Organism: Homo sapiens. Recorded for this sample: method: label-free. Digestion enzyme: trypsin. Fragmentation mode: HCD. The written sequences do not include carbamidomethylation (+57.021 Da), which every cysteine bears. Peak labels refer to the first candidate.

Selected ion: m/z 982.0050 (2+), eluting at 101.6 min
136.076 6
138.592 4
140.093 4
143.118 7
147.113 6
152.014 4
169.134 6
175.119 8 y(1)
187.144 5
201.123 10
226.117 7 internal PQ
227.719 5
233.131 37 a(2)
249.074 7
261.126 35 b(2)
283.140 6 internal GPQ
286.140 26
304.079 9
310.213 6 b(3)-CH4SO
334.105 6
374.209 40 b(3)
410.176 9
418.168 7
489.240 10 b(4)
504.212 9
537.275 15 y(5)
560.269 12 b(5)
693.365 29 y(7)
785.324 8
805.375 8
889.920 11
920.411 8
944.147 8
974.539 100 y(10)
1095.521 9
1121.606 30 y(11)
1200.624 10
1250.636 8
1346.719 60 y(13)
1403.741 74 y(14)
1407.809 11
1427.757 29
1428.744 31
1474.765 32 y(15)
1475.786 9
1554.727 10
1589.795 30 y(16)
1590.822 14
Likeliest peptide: M[Oxidation]LLDAGPQFPAIGVGSFAR [firm, 99%]
Modified residues: oxidation on M1; Chemical formula: C89H139N23O25S; Neutral mass: 1961.995 Da; Residues whose order the peaks leave open: M1-L2, P7-Q8, P10-I12, G13-V14, G15-A18